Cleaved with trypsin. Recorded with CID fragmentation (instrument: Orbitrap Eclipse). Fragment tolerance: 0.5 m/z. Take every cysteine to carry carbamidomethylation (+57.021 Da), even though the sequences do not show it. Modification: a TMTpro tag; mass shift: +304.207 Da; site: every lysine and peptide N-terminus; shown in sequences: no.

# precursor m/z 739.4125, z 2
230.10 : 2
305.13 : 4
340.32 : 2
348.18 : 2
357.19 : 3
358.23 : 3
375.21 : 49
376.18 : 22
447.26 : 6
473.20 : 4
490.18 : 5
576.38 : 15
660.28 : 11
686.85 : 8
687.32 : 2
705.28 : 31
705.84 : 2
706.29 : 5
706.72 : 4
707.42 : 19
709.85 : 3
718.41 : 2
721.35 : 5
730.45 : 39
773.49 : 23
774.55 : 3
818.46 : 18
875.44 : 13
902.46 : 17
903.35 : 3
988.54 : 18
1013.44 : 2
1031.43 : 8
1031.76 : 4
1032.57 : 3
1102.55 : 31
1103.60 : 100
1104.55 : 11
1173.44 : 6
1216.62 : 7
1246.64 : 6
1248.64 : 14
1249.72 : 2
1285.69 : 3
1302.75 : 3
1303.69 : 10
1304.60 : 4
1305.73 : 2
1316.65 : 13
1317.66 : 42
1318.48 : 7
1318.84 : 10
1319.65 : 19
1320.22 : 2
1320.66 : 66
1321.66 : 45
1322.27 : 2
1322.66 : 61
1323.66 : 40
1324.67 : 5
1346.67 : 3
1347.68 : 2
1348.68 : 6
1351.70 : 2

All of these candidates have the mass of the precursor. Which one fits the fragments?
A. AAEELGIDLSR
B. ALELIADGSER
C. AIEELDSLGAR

Candidate A. The b and y ion matches total 17 for A, 3 for B and 3 for C.

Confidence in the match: 0.99
Ions assigned:
ion	m/z
a1	348.18
y3-H2O	357.19
y3	375.21
b1	376.18
b2	447.26
y4-NH3	473.20
y4	490.18
b3	576.38
y6	660.28
b4-H2O	687.32
b4	705.28
precursor-H2O++	730.45
y7	773.49
y7 M+1	774.55
b5	818.46
b6	875.44
y8	902.46
y8 M+1	903.35
b7	988.54
y9-H2O	1013.44
y9	1031.43
y10	1102.55
b8	1103.60
b8 M+1	1104.55
b9	1216.62
b10-H2O	1285.69
b10	1303.69
b10 M+1	1304.60